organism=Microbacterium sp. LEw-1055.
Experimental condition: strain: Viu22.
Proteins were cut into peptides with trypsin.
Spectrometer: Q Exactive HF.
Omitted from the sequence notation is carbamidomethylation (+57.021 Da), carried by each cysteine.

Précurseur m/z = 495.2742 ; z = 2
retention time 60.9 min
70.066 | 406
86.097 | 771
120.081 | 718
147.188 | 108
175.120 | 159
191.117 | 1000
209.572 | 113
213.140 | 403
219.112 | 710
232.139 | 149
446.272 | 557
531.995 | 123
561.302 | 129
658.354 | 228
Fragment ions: 70.066 = imm(P) | 86.097 = imm(L/I) | 120.081 = imm(F) | 175.120 = y1 | 191.117 = a2 | 219.112 = b2 | 446.272 = y4 | 561.302 = y5 | 658.354 = y6
Rank 1: AFLPDATVR - very high, 99%
Molecular formula: C45H72N12O13
Calculated mass: 988.5342 Da
Precursor error: -0.3 ppm
Backbone bonds with an ion: 5 of 8
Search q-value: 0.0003
Residues whose order the peaks leave open: A1-F2, A6-V8